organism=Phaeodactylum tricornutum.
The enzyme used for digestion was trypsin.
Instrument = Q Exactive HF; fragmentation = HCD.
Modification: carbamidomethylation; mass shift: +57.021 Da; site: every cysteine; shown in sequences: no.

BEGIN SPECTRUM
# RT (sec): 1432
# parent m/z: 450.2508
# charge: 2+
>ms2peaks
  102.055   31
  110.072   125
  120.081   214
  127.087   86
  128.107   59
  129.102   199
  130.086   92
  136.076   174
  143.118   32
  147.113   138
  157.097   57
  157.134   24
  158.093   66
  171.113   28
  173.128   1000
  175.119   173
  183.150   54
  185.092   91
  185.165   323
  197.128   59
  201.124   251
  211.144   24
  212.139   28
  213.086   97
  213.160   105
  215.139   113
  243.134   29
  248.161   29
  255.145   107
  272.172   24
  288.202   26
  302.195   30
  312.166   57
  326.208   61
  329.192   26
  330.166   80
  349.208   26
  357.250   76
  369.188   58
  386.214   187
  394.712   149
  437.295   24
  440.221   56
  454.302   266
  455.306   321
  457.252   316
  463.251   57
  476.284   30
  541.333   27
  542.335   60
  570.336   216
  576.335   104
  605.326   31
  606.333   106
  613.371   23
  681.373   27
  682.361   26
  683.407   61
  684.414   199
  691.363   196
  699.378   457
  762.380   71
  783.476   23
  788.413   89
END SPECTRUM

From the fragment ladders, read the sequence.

In neutral form, the 2+ precursor at m/z 450.2508 has a mass of 898.487 Da.

From the C-terminus, the y series, with water plus one proton (19.018) as its origin:
y1 175.119: +156.101 = R
y2 272.172: +97.053 = P
y3 329.192: +57.020 = G
y4 386.214: +57.022 = G
y5 457.252: +71.038 = A
y6 570.336: +113.084 = L/I
y7 699.378: +129.042 = E
MH+ - last y ion: 200.12 = possibly L/I + S, or T + V

Series: b; read from: N-terminus; start: a proton (1.007):
b2 201.124: +200.117 = possibly L/I + S, or T + V
b3 330.166: +129.042 = E

What the steps support is <gap 200.117>ELAGGPR; they leave the rest open. Read L as L or I.

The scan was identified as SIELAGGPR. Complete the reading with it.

200.117 = SI (calculated 200.116)
Whole peptide: calculated 898.487 Da, measured 898.487.

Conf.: 0.99
Peak identities: {"imm(E)": 102.055, "y1-NH3": 158.093, "a2": 173.128, "y1": 175.119, "b2": 201.124, "int(IE-CO)": 215.139, "int(IE)": 243.134, "y2-NH3": 255.145, "y2": 272.172, "y3-NH3": 312.166, "y3": 329.192, "b3": 330.166, "y4-NH3": 369.188, "y4": 386.214, "y5-NH3": 440.221, "y5": 457.252, "y6": 570.336, "y7-H2O": 681.373, "y7": 699.378}